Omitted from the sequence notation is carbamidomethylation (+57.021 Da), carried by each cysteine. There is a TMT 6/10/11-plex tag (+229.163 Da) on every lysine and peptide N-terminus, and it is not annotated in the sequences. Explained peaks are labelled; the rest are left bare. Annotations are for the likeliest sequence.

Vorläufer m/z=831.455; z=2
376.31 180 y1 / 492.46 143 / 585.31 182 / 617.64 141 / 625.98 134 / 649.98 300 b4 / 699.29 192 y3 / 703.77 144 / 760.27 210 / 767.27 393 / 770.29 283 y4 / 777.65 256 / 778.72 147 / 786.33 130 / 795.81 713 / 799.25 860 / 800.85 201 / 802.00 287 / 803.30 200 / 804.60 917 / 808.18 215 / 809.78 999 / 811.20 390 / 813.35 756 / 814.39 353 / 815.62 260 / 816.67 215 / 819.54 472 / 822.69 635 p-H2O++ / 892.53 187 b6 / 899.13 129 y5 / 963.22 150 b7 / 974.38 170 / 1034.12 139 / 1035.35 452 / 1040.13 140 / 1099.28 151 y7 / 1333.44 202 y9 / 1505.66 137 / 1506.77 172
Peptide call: VYASLEAYCK
Probability correct: 99%
Mods: only the fixed ones
Elemental formula: C70[13C]8H122N14[15N]2O21S
Explained intensity: 20%
Backbone bonds with an ion: 7 of 9
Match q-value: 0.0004
Source protein: Retinoic acid receptor RXR-alpha (RXRA, P19793)
Location: 396-405
Taxon: Homo sapiens
Residues whose order the peaks leave open: Y2-A3, Y8-C9

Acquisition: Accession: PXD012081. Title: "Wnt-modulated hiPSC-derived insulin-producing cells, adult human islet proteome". The sample under study is from Homo sapiens. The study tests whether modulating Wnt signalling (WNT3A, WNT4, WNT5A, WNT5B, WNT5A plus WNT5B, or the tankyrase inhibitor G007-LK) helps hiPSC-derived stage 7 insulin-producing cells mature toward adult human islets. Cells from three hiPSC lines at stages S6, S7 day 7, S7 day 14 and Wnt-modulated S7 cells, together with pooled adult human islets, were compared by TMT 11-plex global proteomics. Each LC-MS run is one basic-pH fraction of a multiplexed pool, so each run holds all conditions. Sample details: run type: fraction series; material: hiPSC-derived pancreatic endocrine cells and adult pancreatic islets (mixed in TMT pool); extract: basic pH reversed-phase peptide fraction. The digesting enzyme was trypsin. Tandem mass spectra were obtained on Orbitrap Fusion by means of CID fragmentation. Low-resolution MS/MS; allow 0.5 m/z on fragment masses.